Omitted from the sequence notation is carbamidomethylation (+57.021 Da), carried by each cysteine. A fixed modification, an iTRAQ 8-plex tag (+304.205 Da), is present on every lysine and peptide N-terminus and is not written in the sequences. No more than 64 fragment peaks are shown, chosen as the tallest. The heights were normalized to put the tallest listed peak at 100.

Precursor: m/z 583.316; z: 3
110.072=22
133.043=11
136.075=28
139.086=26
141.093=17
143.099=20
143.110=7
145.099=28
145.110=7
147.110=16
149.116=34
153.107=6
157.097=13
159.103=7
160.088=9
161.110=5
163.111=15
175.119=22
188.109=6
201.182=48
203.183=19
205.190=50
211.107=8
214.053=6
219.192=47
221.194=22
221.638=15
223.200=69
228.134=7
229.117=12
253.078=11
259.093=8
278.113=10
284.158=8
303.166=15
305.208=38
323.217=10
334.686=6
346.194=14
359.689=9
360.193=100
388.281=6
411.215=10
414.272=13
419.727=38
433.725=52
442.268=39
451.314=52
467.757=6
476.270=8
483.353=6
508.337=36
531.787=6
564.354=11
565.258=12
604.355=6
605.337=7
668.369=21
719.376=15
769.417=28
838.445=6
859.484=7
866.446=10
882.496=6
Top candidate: HYNFLTCGK
Certainty: very strong, 99%
Elemental formula: C65[13C]14H122N20[15N]2O20S; Monoisotopic mass: 1746.9337 Da; Organism: Penaeus vannamei; Measured neutral mass: 1746.926 Da; Residues whose order the peaks leave open: none
Fragment annotation:
immonium H	110.072
immonium C(cam)	133.043
immonium Y	136.075
b(1)²⁺	221.638
b(2)²⁺	303.166
y(3)²⁺	334.686
b(3)²⁺	360.193
a(1)	414.272
b(4)²⁺	433.725
b(1)	442.268
y(1)	451.314
y(2)	508.337
b(6)-H2O²⁺	531.787
b(2)	605.337
y(3)	668.369
b(3)	719.376
y(4)	769.417
a(4)	838.445
b(4)	866.446
y(5)	882.496

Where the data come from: The sample was prepared from Penaeus vannamei. The digestion used trypsin. What were the spectra measured on? Q Exactive HF.